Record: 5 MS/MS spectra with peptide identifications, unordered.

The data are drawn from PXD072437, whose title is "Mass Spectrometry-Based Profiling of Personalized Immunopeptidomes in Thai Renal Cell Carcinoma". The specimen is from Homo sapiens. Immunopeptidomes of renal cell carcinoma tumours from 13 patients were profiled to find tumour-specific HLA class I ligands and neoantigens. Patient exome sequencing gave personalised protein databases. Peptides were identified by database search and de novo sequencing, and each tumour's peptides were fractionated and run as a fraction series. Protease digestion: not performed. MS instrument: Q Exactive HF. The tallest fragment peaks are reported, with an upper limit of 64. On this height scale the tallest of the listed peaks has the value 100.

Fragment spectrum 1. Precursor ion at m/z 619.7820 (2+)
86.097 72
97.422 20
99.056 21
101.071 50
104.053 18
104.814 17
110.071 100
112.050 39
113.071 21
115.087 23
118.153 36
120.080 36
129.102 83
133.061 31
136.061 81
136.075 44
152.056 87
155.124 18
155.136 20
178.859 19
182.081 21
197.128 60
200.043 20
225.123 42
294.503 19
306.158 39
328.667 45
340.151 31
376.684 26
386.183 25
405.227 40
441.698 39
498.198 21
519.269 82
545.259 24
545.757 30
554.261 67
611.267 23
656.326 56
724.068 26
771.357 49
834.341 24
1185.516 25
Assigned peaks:
y2 +RM 306.158
y3 +V 405.227
y4 +N 519.269
y5 +H 656.326
y5 2+ 328.667
y6 +D 771.357
y6 2+ 386.183
b2 +[Gln->pyro-Glu]-QL 225.123
b3 +D 340.151
b7 834.341
b9 2+ +VR 545.259
y7-NH3 2+ 441.698
a2 197.128
precursor-NH3 2+ 611.267
imm L/I 86.097
imm Q 101.071
imm M 104.053
imm H 110.071
b9 2+ M+1 545.757
Call: [Gln->pyro-Glu]-QLDQDHNVRM
P(correct): 99%

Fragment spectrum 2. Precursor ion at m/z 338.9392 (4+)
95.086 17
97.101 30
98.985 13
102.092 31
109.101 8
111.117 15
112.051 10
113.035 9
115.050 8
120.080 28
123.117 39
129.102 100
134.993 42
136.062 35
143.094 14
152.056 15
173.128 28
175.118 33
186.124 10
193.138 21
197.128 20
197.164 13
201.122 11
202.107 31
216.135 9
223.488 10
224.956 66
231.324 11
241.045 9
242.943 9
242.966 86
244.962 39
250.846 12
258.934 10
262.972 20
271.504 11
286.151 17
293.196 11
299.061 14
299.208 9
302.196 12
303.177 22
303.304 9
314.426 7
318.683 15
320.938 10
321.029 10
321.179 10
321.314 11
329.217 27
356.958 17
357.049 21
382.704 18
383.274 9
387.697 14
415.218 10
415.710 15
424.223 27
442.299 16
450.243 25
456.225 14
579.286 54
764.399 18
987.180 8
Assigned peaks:
y1 +R 175.118
y2 +Q 303.177
y3 +F 450.243
y4 +E 579.286
y6 +GK 764.399
y6 2+ 382.704
y7 2+ +M[Oxidation] 456.225
b2 +KS 216.135
b3 +L 329.217
b4 +L 442.299
y2-NH3 286.151
y7-CH4SO 2+ 424.223
imm F 120.080
Call: KSLLM[Oxidation]GKEFQR
P(correct): 99%

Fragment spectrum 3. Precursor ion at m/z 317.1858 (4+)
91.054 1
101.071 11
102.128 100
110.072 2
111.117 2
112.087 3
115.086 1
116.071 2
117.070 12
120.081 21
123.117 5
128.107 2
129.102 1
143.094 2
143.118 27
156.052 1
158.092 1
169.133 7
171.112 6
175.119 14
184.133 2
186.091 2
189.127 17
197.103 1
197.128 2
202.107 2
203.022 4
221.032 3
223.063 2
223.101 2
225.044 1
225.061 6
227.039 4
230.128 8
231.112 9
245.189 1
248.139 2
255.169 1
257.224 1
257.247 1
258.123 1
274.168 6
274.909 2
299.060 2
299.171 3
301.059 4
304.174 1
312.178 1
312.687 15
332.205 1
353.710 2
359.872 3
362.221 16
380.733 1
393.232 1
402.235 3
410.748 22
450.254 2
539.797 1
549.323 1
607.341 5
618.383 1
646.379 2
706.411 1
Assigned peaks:
y1 +R 175.119
y2 +H 312.178
y5 2+ +GRV 312.687
y6 2+ +V 362.221
y7 2+ +P 410.748
y7 3+ 274.168
b2 +GL 171.112
b3 +Q 299.171
y1-NH3 158.092
y3-H2O 393.232
y5-NH3 607.341
y5-NH3 2+ 304.174
y6-NH3 706.411
y6-NH3 2+ 353.710
y7-NH3 2+ 402.235
y9-NH3 2+ 539.797
a2 143.118
internal GRVH 450.254
internal PVGRVH 646.379
imm Q 101.071
imm H 110.072
imm R-NH3 112.087
imm F 120.081
Call: GLQFPVGRVHR
P(correct): 99%

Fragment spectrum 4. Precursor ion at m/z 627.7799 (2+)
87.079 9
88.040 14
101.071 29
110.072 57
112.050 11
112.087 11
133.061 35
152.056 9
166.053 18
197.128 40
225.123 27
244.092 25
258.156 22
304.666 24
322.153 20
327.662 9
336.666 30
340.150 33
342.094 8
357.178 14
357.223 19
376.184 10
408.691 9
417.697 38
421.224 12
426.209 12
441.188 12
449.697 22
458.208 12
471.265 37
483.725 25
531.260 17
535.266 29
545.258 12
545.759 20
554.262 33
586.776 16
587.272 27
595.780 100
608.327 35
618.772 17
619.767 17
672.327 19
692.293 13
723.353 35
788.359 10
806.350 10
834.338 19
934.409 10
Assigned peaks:
y1 +M[Oxidation] 166.053
y2 +R 322.153
y3 +V 421.224
y4 +N 535.266
y5 +H 672.327
y5 2+ 336.666
y7 2+ +QD 458.208
b2 +[Gln->pyro-Glu]-QL 225.123
b3 +D 340.150
b7 834.338
b9 2+ +VR 545.258
y2-CH4SO 258.156
y3-CH4SO 357.223
y4-CH4SO 471.265
y5-CH4SO 608.327
y5-CH4SO 2+ 304.666
y6-CH4SO 723.353
y7-CH4SO 2+ 426.209
y7-NH3 2+ 449.697
a2 197.128
precursor-CH4SO 2+ 595.780
precursor-H2O 2+ 618.772
internal LDQ 357.178
imm D 88.040
imm Q 101.071
imm H 110.072
imm R-NH3 112.087
Call: [Gln->pyro-Glu]-QLDQDHNVRM[Oxidation]
P(correct): 99%

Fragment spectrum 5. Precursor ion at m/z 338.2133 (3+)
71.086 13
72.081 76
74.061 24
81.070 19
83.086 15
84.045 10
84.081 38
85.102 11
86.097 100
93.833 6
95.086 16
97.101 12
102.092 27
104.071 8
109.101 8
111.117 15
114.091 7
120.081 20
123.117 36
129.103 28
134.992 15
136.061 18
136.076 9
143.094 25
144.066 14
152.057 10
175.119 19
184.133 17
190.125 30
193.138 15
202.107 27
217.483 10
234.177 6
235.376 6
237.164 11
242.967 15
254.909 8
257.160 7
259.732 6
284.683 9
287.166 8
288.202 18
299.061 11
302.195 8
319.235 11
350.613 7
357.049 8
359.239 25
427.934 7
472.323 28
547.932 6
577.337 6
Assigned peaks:
y1 +R 175.119
y2 +L 288.202
y3 +A 359.239
y4 +L 472.323
b2 +KQ 257.160
b2-H2O 2+ 120.081
imm V 72.081
imm Q-NH3 84.045
imm K-NH3 84.081
imm L/I 86.097
Call: KQQGVLALR
P(correct): 90%